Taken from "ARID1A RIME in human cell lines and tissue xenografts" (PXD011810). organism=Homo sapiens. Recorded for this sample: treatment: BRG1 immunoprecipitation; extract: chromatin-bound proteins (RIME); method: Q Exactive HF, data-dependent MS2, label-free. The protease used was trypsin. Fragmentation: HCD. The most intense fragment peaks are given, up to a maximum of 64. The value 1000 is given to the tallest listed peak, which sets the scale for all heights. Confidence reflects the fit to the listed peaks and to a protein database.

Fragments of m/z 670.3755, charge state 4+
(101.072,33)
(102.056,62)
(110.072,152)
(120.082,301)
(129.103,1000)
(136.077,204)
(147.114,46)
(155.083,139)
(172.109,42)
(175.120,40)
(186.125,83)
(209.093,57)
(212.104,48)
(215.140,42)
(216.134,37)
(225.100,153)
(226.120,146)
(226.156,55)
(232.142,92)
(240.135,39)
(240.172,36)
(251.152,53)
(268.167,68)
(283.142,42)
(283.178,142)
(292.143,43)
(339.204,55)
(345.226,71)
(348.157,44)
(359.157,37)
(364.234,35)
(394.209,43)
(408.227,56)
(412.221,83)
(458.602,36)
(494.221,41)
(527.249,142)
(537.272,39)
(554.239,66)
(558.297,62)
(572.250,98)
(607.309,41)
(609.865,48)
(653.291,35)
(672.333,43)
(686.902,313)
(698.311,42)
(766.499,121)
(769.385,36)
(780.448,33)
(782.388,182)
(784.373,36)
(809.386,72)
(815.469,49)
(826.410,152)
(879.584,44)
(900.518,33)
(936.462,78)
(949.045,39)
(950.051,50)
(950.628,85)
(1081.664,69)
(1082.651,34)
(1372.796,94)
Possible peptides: {"SHPYSPLPGLASVPGHMALPRPGVIK": "very high, 99%"}
Modified residues: none | Chemical formula: C123H196N34O31S | Monoisotopic mass: 2677.4526 Da | Share of listed intensity explained: 56% | Bonds covered: 13 of 25 | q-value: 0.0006 | Species: Homo sapiens | Observed mass: 2677.473 Da
Matched peaks: 110.07: immonium H, 129.10: y1-18, 136.08: immonium Y, 147.11: y1, 225.10: b2, 268.17: int LPG, 292.14: int PGH, 339.20: int PGLA, 348.16: int PYS, 494.22: int PGHMA, 554.24: b5-18, 558.30: int PYSPL, 572.25: b5, 607.31: int PGHMAL, 609.87: y11^2+, 686.90: y13^2+, 766.50: y7, 782.39: b7, 815.47: y16^2+, 879.58: y8, 900.52: y18^2+, 936.46: b9, 949.05: y19^2+, 950.63: y9, 1081.66: y10, 1372.80: y13